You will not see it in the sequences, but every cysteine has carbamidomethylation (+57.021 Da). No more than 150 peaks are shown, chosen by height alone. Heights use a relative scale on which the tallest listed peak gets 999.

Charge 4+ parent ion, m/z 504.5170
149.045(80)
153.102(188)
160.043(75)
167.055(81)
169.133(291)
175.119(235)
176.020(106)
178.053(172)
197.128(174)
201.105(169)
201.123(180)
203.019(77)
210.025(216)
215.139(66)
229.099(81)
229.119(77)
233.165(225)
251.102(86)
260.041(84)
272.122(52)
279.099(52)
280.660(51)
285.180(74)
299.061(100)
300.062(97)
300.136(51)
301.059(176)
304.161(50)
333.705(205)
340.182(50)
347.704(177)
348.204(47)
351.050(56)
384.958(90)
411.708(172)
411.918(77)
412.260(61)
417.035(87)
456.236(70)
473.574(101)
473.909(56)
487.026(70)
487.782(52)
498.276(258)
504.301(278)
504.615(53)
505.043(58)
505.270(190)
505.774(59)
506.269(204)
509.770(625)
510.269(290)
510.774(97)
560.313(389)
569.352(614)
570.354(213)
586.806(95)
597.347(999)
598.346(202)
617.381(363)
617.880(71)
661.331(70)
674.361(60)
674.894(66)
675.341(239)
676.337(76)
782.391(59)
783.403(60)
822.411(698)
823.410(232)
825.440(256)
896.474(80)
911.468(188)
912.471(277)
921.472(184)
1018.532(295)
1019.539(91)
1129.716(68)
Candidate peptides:
1) NLRGGVPMATPVFDGAKER (confidence 0.99)
Molecular formula: C87H143N27O26S; Theoretical neutral mass: 2014.0418 Da; Explained intensity: 60%; Bond coverage: 12 of 18; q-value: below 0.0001; Protein: DNA-directed RNA polymerase subunit beta (rpoB, Q51561); Precursor neutral mass: 2014.039 Da; Residues the ladder does not order: N1-G5, G15-K17
What each peak is: 597.35: b6, 822.41: y7, 509.77: y9^2+, 569.35: a6, 560.31: y5, 1018.53: y9, 169.13: internal VP-CO, 510.27: y9^2+ M+1, 498.28: b5, 825.44: b8, 675.34: y6, 175.12: y1, 823.41: y7 M+1, 570.35: a6 M+1, 598.35: b6 M+1, 921.47: y8, 347.70: b7^2+, 197.13: internal VP, 411.71: y7^2+, 201.11: internal PM-CO, 473.57: y13^3+, 510.77: y9^2+ M+2, 586.81: y11-H2O^2+, 1019.54: y9 M+1, 229.10: internal PM, 896.47: b9, 661.33: y12^2+, 783.40: b16-H2O^2+, 473.91: y13^3+ M+1, 300.14: internal PMA, 280.66: y5^2+, 340.18: y9^3+, 304.16: y2, 348.20: b7^2+ M+1

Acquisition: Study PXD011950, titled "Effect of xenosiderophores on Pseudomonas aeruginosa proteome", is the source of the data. Taxon: Pseudomonas aeruginosa PAO1. Enzymatic digestion was performed using trypsin. MS instrument: Q Exactive.